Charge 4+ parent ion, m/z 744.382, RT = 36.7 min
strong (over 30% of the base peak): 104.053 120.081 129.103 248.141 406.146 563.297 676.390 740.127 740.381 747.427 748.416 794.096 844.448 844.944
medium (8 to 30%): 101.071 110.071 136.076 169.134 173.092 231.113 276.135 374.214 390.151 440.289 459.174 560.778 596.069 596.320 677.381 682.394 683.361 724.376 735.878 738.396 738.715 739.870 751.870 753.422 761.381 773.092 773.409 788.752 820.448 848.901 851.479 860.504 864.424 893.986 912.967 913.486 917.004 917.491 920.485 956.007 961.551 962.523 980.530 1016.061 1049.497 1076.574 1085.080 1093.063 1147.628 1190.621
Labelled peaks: 101.07 [a1] | 104.05 [M immonium] | 110.07 [H immonium] | 120.08 [F immonium] | 129.10 [y1-H2O] | 248.14 [a2] | 276.14 [b2] | 374.21 [y6++] | 390.15 [b3-NH3] | 563.30 [y4] | 676.39 [y5] | 739.87 [precursor-H2O++++] | 740.13 [precursor-NH3++++] | 740.38 [precursor-NH3++++ 13C] | 747.43 [y6] | 794.10 [y21+++] | 844.45 [y15++] | 844.94 [y15++ 13C] | 848.90 [b15-H2O++] | 860.50 [y7] | 912.97 [y16++] | 961.55 [y8] | 1049.50 [b19-NH3++] | 1076.57 [y9] | 1147.63 [y10] | 1190.62 [y21++]
Leading candidate: QFMSTPVIM[+15.9949]VHPNDTIADTIALMREK
Assignment confidence: more likely than not, 75%
Other possibilities: QFM[+15.9949]STPVIMVHPNDTIADTIALMREK (less likely, 15%)
Same sequence; the site is what is uncertain.
Taxon: Acididesulfobacillus acetoxydans

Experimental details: Taxonomy: Acididesulfobacillus acetoxydans. Sample conditions: strain: DSM 29876; material: cells; medium: anoxic basal medium with glycerol and yeast extract; time: mid-exponential phase; treatment: nitrate as electron acceptor (20 mM nitrate). Protease: trypsin. Fragmentation by HCD; spectra measured on Orbitrap Exploris 480.